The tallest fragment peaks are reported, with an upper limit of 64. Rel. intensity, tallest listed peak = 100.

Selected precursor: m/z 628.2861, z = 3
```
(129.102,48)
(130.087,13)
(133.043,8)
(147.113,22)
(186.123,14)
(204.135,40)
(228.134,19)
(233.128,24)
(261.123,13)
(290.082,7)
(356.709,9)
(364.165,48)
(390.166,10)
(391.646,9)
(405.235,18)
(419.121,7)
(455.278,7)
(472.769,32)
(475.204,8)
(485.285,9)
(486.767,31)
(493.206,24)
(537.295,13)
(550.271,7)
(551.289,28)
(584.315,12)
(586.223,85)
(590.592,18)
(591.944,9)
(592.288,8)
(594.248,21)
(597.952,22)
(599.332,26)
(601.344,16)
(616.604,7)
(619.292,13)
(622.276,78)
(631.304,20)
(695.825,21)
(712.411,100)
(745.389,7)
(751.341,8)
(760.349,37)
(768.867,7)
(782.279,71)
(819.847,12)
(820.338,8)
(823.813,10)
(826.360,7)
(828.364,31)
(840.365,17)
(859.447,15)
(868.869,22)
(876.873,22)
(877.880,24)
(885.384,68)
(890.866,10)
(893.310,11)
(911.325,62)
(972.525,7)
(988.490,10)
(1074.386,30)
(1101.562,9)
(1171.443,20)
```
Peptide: INAREKPYEC(cam)EEC(cam)GK
Confidence: 0.99
Calculated mass: 1881.8349 Da; Precursor error: +0.8 ppm; Neutral mass: 1881.836 Da
Peak labels: 129.102 [y1-H2O], 130.087 [y1-NH3], 133.043 [imm C(cam)], 147.113 [y1], 186.123 [y2-H2O], 204.135 [y2], 228.134 [b2], 233.128 [int(PY-CO)], 261.123 [int(PY)], 290.082 [int(EC(cam))], 356.709 [b6^2], 364.165 [y3], 390.166 [int(PYE)], 391.646 [y6^2], 405.235 [b7^2], 419.121 [int(EC(cam)E)], 455.278 [b4], 485.285 [int(AREK)], 486.767 [b8^2], 493.206 [y4], 551.289 [b9^2], 584.315 [b5], 586.223 [y9^2], 590.592 [y14^3], 631.304 [b10^2], 695.825 [b11^2], 712.411 [b6], 751.341 [b12-H2O^2], 760.349 [b12^2], 782.279 [y6], 819.847 [y13-NH3^2], 828.364 [y13^2], 840.365 [b13^2], 868.869 [b14^2], 876.873 [y14-NH3^2], 885.384 [y14^2], 893.310 [y7-H2O], 911.325 [y7], 972.525 [b8], 1074.386 [y8], 1101.562 [b9], 1171.443 [y9]

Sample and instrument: Sample details: run type: standard. Precursor fragmentation: HCD. No biological sample was used; the peptides were synthesised.